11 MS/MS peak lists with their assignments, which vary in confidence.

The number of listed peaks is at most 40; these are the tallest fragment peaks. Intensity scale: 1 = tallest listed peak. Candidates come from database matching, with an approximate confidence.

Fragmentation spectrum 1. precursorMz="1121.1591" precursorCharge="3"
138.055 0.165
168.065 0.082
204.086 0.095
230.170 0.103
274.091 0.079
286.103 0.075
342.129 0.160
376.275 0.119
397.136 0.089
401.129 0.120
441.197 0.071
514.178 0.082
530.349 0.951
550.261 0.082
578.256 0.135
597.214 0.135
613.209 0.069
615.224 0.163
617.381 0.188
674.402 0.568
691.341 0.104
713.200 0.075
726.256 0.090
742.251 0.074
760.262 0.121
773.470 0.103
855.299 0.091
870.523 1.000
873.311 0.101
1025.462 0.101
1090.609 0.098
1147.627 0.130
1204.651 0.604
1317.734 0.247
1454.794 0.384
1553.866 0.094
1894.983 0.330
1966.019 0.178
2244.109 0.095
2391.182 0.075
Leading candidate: [Acetyl]-ASES[Phospho]DTEEFYDAPEDVHLGGGYPVGSPGK[TMT6plex] - 60%; [Acetyl]-AS[Phospho]ESDTEEFYDAPEDVHLGGGYPVGSPGK[TMT6plex] - 30%; [Acetyl]-ASESDT[Phospho]EEFYDAPEDVHLGGGYPVGSPGK[TMT6plex] - 10%
These differ only in where the modification sits.
Annotation for the leading candidate:
m/z 230.170: whole tag
m/z 342.129: internal PED
m/z 376.275: y1
m/z 441.197: internal PEDV
m/z 514.178: b5-98
m/z 530.349: y3
m/z 578.256: internal PEDVH
m/z 615.224: b6-98
m/z 617.381: y4
m/z 674.402: y5
m/z 691.341: internal PEDVHL
m/z 713.200: b6
m/z 773.470: y6
m/z 870.523: y7
m/z 873.311: b8-98
m/z 1090.609: y9
m/z 1147.627: y10
m/z 1204.651: y11
m/z 1317.734: y12
m/z 1454.794: y13
m/z 1553.866: y14
m/z 1894.983: y17
m/z 1966.019: y18
m/z 2244.109: y20
m/z 2391.182: y21

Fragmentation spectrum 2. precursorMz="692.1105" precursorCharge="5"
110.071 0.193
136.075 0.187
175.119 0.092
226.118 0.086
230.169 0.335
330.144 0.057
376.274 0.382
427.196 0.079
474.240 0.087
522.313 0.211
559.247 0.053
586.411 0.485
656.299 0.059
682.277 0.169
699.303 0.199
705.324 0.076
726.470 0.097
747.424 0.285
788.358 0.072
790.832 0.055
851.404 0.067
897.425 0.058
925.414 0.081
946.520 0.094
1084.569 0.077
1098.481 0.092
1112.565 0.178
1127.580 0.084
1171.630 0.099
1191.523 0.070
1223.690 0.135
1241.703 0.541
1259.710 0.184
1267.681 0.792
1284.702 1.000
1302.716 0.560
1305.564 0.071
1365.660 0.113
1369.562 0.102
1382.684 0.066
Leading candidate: [TMT6plex]-EDSSGM[Oxidation]HHENQTYPPY[Phospho]SPQAQPQPIHR - 30%; [TMT6plex]-EDSSGM[Oxidation]HHENQTY[Phospho]PPYSPQAQPQPIHR - 20%; [TMT6plex]-EDSSGM[Oxidation]HHENQT[Phospho]YPPYSPQAQPQPIHR - 20%; [TMT6plex]-EDSSGM[Oxidation]HHENQTYPPYS[Phospho]PQAQPQPIHR - 15%; none of these - 15%
These differ only in where the modification sits.
Annotation for the leading candidate:
m/z 110.071: imm H
m/z 136.075: imm Y
m/z 175.119: y1
m/z 230.169: whole tag
m/z 474.240: b2
m/z 522.313: y4
m/z 705.324: b5
m/z 747.424: y6
m/z 788.358: b6-64
m/z 790.832: b12-18^2+
m/z 925.414: b7-64
m/z 946.520: y8
m/z 1171.630: y10
m/z 1191.523: b9-64
m/z 1305.564: b10-64
m/z 1369.562: b10

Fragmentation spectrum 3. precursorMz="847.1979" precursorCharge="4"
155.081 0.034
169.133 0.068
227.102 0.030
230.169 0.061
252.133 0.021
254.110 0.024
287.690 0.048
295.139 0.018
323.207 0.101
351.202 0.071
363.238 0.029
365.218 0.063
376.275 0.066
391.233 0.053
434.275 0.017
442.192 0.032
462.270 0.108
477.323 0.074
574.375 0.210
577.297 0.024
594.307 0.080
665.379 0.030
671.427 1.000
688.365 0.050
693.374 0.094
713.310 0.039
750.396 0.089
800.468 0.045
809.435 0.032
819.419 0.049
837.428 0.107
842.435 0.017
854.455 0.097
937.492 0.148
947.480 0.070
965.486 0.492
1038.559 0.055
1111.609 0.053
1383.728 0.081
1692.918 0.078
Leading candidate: [TMT6plex]-YGGSVGSQPPPVAPEPGPVPSSPSQEPPTK[TMT6plex] - 90%
Annotation:
m/z 155.081: internal PG
m/z 227.102: internal PE
m/z 230.169: whole tag
m/z 252.133: internal PGP
m/z 287.690: y3^2+
m/z 351.202: internal PGPV
m/z 365.218: internal PPVA
m/z 376.275: y1
m/z 391.233: internal PPPV
m/z 442.192: internal PSQE
m/z 462.270: internal PPPVA
m/z 477.323: y2
m/z 574.375: y3
m/z 577.297: internal PEPGPV
m/z 594.307: b4
m/z 665.379: a5
m/z 671.427: y4
m/z 693.374: b5
m/z 750.396: b6
m/z 800.468: y5
m/z 809.435: a7
m/z 819.419: b7-18
m/z 837.428: b7
m/z 937.492: a8
m/z 947.480: b8-18
m/z 965.486: b8
m/z 1383.728: y11

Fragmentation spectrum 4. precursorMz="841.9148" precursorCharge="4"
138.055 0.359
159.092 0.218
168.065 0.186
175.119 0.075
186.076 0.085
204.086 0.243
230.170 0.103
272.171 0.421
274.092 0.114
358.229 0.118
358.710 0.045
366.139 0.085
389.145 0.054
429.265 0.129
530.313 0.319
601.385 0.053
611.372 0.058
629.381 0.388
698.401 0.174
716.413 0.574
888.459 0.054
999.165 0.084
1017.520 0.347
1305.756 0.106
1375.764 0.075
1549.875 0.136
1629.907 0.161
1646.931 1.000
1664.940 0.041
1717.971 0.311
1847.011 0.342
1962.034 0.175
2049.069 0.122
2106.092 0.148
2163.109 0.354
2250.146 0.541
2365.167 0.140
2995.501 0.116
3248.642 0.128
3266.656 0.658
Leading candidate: [TMT6plex]-QATVSWDSGGSDEAPPK[TMT6plex]PSRPGYPS[Phospho]PR - 90%; [TMT6plex]-QATVSWDSGGSDEAPPK[TMT6plex]PS[Phospho]RPGYPSPR - 5%
These differ only in where the modification sits.
Annotation for the leading candidate:
m/z 159.092: imm W
m/z 175.119: y1
m/z 230.170: whole tag
m/z 272.171: y2
m/z 358.229: b1
m/z 389.145: internal SWD
m/z 429.265: b2
m/z 530.313: b3
m/z 601.385: a4
m/z 611.372: b4-18
m/z 629.381: b4
m/z 698.401: b5-18
m/z 716.413: b5
m/z 1017.520: b7
m/z 1549.875: y12-98
m/z 1646.931: y13-98
m/z 1717.971: y14-98
m/z 1847.011: y15-98
m/z 1962.034: y16-98
m/z 2049.069: y17-98
m/z 2106.092: y18-98
m/z 2163.109: y19-98
m/z 2250.146: y20-98
m/z 2365.167: y21-98
m/z 2995.501: b25-98

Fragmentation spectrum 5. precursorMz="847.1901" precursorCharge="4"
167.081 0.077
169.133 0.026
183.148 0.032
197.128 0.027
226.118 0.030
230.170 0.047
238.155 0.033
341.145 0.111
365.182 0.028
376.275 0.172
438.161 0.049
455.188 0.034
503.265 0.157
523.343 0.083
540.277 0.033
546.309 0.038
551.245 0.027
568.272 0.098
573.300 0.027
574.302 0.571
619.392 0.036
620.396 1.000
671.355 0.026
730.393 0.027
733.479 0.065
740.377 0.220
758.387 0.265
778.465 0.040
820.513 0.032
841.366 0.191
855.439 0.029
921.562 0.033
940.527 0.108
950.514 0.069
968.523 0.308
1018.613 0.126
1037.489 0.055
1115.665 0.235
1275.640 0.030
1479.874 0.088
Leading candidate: [TMT6plex]-DSAAPSPIPGADNLSADPVVS[Phospho]PPTSIPFK[TMT6plex] - 95%
Annotation:
m/z 169.133: internal PV-28
m/z 197.128: internal PV
m/z 226.118: internal PGA
m/z 230.170: whole tag
m/z 341.145: internal PGAD
m/z 376.275: y1
m/z 455.188: internal PGADN
m/z 503.265: b3
m/z 523.343: y2
m/z 546.309: a4
m/z 568.272: internal PGADNL
m/z 574.302: b4
m/z 620.396: y3
m/z 671.355: b5
m/z 730.393: a6
m/z 733.479: y4
m/z 740.377: b6-18
m/z 758.387: b6
m/z 820.513: y5
m/z 855.439: b7
m/z 921.562: y6
m/z 940.527: a8
m/z 950.514: b8-18
m/z 968.523: b8
m/z 1018.613: y7
m/z 1115.665: y8
m/z 1479.874: y12-98

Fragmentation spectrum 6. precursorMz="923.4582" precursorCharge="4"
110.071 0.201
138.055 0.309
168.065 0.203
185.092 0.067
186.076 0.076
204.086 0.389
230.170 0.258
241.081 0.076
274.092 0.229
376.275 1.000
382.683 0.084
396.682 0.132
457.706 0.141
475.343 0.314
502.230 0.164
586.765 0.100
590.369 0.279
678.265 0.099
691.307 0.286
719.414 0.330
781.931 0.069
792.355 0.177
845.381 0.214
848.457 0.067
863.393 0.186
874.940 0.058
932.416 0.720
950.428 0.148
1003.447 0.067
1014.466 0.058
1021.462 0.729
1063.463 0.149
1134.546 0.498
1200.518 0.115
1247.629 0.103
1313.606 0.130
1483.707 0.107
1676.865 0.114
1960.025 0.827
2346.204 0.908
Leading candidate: [TMT6plex]-DSGSDTASAIIPSTTPSVDS[Phospho]DDESVVK[TMT6plex]DK[TMT6plex] - 30%; [TMT6plex]-DSGSDTASAIIPSTT[Phospho]PSVDSDDESVVK[TMT6plex]DK[TMT6plex] - 20%; [TMT6plex]-DSGSDTASAIIPSTTPS[Phospho]VDSDDESVVK[TMT6plex]DK[TMT6plex] - 15%; [TMT6plex]-DSGSDTASAIIPSTTPSVDSDDES[Phospho]VVK[TMT6plex]DK[TMT6plex] - 15%; none of these - 20%
These differ only in where the modification sits.
Annotation for the leading candidate:
m/z 185.092: internal PS
m/z 230.170: whole tag
m/z 376.275: y1
m/z 691.307: b5
m/z 792.355: b6
m/z 845.381: b7-18
m/z 863.393: b7
m/z 932.416: b8-18
m/z 950.428: b8
m/z 1003.447: b9-18
m/z 1021.462: b9
m/z 1134.546: b10
m/z 1247.629: b11
m/z 1676.865: y11-98
m/z 1960.025: y14-98
m/z 2346.204: y18-98

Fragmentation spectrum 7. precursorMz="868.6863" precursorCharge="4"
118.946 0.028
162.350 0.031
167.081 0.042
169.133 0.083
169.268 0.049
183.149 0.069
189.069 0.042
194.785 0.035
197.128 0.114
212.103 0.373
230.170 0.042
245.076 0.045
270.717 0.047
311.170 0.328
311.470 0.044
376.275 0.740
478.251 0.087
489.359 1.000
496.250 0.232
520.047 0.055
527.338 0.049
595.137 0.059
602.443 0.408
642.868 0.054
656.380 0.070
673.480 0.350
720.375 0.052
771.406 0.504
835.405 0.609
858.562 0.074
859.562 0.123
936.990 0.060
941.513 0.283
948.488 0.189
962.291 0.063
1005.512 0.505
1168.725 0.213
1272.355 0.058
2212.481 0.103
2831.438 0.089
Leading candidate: [TMT6plex]-TM[Oxidation]LEDLGMDDEGDDDPVPLPNVNAAILK[TMT6plex] - 90%
Annotation:
m/z 169.133: internal PV-28
m/z 189.069: internal GM
m/z 197.128: internal PV
m/z 212.103: internal PN
m/z 230.170: whole tag
m/z 245.076: internal ED
m/z 311.170: internal PNV
m/z 376.275: y1
m/z 478.251: b2
m/z 489.359: y2
m/z 496.250: internal PNVNA
m/z 527.338: b3-64
m/z 602.443: y3
m/z 656.380: b4-64
m/z 673.480: y4
m/z 720.375: b4
m/z 771.406: b5-64
m/z 835.405: b5
m/z 858.562: y6
m/z 941.513: b7-64
m/z 948.488: b6
m/z 1005.512: b7
m/z 1168.725: y9

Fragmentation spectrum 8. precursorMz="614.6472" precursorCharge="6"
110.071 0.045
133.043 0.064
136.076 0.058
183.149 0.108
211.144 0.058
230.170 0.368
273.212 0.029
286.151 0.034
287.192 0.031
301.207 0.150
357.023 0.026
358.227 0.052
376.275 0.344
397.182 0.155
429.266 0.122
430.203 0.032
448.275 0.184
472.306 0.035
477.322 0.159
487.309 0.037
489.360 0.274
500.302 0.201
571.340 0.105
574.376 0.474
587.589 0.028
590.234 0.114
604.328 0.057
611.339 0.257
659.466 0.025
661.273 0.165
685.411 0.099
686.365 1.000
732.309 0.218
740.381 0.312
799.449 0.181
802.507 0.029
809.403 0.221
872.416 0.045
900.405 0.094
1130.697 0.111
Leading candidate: [TMT6plex]-GAAAADLLSSS[Phospho]PESQHGGTQSPGGGQPLLQPTK[TMT6plex] - 30%; [TMT6plex]-GAAAADLLSSSPESQHGGTQS[Phospho]PGGGQPLLQPTK[TMT6plex] - 30%; [TMT6plex]-GAAAADLLS[Phospho]SSPESQHGGTQSPGGGQPLLQPTK[TMT6plex] - 10%; [TMT6plex]-GAAAADLLSS[Phospho]SPESQHGGTQSPGGGQPLLQPTK[TMT6plex] - 5%; none of these - 25%
These differ only in where the modification sits.
Annotation for the leading candidate:
m/z 110.071: imm H
m/z 183.149: internal PL-28
m/z 211.144: internal PL
m/z 230.170: whole tag
m/z 287.192: b1
m/z 358.227: b2
m/z 376.275: y1
m/z 397.182: internal PGGGQ
m/z 429.266: b3
m/z 472.306: a4
m/z 477.322: y2
m/z 500.302: b4
m/z 571.340: b5
m/z 574.376: y3
m/z 685.411: y4-17
m/z 686.365: b6
m/z 799.449: b7

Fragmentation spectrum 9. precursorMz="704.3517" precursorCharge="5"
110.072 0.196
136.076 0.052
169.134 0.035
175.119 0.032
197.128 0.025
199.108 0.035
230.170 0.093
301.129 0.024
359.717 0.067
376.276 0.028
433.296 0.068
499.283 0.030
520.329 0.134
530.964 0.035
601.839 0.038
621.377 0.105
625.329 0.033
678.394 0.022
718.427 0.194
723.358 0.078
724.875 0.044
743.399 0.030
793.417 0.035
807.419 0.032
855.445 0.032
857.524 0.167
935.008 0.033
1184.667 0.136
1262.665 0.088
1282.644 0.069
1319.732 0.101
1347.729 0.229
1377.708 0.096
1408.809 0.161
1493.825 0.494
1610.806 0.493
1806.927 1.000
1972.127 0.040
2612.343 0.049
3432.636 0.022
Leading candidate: [TMT6plex]-NSK[TMT6plex]S[Phospho]PTEYHEPVYANPFYRPTTPQR - 75%; [TMT6plex]-NS[Phospho]K[TMT6plex]SPTEYHEPVYANPFYRPTTPQR - 15%; none of these - 10%
These differ only in where the modification sits.
Annotation for the leading candidate:
m/z 110.072: imm H
m/z 136.076: imm Y
m/z 169.134: internal PV-28
m/z 175.119: y1
m/z 197.128: internal PV
m/z 199.108: internal PT
m/z 230.170: whole tag
m/z 301.129: internal YH
m/z 723.358: b8^2+
m/z 807.419: b10-98^2+
m/z 855.445: y14^2+
m/z 857.524: b4-98
m/z 1184.667: b7-98
m/z 1262.665: y10
m/z 1282.644: b7
m/z 1347.729: b8-98
m/z 1610.806: y13
m/z 1806.927: y15

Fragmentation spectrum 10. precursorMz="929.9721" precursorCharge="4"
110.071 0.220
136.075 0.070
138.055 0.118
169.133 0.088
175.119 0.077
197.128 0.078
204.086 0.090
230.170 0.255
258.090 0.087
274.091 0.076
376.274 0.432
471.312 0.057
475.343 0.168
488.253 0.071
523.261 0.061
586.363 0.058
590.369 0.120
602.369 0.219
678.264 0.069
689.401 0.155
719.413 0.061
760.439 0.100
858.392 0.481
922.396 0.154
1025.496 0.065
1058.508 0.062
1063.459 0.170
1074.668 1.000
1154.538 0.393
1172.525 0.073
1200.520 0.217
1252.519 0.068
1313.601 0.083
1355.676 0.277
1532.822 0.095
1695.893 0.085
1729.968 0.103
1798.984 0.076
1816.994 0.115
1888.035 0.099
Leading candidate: [TMT6plex]-LQYK[TMT6plex]T[Phospho]PPPSYNSALAQPVTTVPSM[Oxidation]GETER - 90%
Annotation:
m/z 136.075: imm Y
m/z 175.119: y1
m/z 230.170: whole tag
m/z 471.312: b2
m/z 586.363: b6-98^2+
m/z 858.392: y8-64
m/z 922.396: y8
m/z 1058.508: y10-64
m/z 1074.668: b5-98
m/z 1355.676: y13-64
m/z 1532.822: b9-18
m/z 1695.893: b10-18
m/z 1729.968: b11-98
m/z 1816.994: b12-98
m/z 1888.035: b13-98

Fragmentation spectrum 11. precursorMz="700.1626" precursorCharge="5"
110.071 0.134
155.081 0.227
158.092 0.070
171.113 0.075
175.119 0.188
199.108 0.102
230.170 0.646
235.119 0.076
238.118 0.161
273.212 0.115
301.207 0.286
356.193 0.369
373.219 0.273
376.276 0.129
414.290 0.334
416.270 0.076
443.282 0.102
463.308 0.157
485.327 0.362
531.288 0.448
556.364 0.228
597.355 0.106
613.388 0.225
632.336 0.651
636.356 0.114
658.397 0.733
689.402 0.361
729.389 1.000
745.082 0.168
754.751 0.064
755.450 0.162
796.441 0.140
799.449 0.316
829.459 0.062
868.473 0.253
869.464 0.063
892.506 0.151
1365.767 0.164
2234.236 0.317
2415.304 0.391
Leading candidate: [TMT6plex]-ALAAGADS[Phospho]PK[TMT6plex]TEEARPSPAPGPGTPTGTPTR - 50%; [TMT6plex]-ALAAGADSPK[TMT6plex]TEEARPSPAPGPGT[Phospho]PTGTPTR - 15%; [TMT6plex]-ALAAGADSPK[TMT6plex]TEEARPS[Phospho]PAPGPGTPTGTPTR - 15%; none of these - 20%
These differ only in where the modification sits.
Annotation for the leading candidate:
m/z 155.081: internal PG
m/z 158.092: y1-17
m/z 171.113: internal TP-28
m/z 175.119: y1
m/z 199.108: internal TP
m/z 230.170: whole tag
m/z 273.212: a1
m/z 301.207: b1
m/z 356.193: y3-17
m/z 373.219: y3
m/z 414.290: b2
m/z 485.327: b3
m/z 531.288: y5
m/z 556.364: b4
m/z 613.388: b5
m/z 632.336: y6
m/z 729.389: y7
m/z 799.449: b7
m/z 868.473: b8-98
m/z 2415.304: b21-98

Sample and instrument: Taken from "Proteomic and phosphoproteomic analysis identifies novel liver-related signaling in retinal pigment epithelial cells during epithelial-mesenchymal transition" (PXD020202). Sample organism: Homo sapiens. Cleaved with trypsin. The instrument used was Q Exactive. Processing: isotope clusters collapsed and converted to charge 1; other peaks left as measured.